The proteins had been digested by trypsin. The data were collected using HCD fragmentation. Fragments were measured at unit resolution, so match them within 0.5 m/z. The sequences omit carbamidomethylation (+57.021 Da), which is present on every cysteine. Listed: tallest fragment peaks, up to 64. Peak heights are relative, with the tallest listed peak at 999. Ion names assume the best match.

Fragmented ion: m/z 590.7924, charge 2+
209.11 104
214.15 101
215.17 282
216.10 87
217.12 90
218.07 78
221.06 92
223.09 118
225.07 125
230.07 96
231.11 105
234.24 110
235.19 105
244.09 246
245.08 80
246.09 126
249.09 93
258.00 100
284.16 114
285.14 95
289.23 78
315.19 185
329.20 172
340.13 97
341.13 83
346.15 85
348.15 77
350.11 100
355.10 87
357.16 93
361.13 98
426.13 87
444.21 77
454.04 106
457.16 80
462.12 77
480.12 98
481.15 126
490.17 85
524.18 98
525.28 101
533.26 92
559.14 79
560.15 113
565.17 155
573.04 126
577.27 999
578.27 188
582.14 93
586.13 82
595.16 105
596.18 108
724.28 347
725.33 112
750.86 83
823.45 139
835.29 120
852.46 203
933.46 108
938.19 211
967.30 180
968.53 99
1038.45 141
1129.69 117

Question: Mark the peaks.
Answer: 214.15 b3, 289.23 y5(2+), 329.20 b4, 361.13 y3-18, 457.16 b5, 462.12 y4-18, 480.12 y4, 559.14 y5-18, 577.27 y5, 578.27 y5 13C, 586.13 b6-18, 724.28 y6, 725.33 y6 13C, 852.46 y7, 967.30 y8, 1038.45 y9

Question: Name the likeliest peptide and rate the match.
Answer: AAADQFPTGFR, probability 0.99

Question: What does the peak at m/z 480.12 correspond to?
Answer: m/z 480.12 is assigned as y4, that is, the last 4 residues (TGFR), charge 1+.

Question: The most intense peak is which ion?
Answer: m/z 577.27 is identified as y5, representing the last 5 residues (PTGFR), charge 1+.

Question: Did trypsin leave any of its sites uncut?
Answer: Zero.

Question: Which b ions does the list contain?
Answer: b3, b4 and b5.